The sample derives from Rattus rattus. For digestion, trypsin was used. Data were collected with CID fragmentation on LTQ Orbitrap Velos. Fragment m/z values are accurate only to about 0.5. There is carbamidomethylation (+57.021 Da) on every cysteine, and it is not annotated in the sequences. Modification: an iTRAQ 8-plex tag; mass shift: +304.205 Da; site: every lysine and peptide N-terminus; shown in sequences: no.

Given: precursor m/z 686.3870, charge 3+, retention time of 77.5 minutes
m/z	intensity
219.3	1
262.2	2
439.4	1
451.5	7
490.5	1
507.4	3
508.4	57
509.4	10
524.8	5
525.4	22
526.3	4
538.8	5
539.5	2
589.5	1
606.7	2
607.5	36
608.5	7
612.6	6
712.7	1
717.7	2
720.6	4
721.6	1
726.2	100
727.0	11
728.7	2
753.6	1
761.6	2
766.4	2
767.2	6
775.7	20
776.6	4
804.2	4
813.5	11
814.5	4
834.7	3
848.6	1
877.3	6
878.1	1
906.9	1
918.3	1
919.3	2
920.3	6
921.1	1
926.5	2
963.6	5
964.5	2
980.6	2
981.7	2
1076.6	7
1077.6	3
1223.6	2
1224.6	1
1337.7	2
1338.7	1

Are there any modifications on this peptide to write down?
Nope.

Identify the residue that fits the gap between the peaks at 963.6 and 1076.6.
Subtraction gives 113.0, which matches the residue mass of leucine or isoleucine (L/I) (113.1).

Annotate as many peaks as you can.
y1 +K 451.5, y2 +G 508.4, y3 +V 607.5, y4 +L 720.6, y5 +N 834.7, y6 +F 981.7, y11²⁺ 767.2, b2 +GY 525.4, b6 963.6, b7 +I 1076.6, b8 +F 1223.6, b8²⁺ 612.6, b10²⁺ +NL 726.2, b11²⁺ +V 775.7, b12²⁺ +G 804.2, b2-H2O 507.4, y2 iso1 509.4, b2 iso1 526.3, y3 iso1 608.5, y4 iso1 721.6, b6 iso1 964.5, b7 iso1 1077.6, b8 iso1 1224.6

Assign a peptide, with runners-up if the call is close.
GYPPEDIFNLVGK
Posterior probability: 99%

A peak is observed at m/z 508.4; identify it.
The identity of the m/z 508.4 peak is y2: the last 2 residues (GK), charge 1+.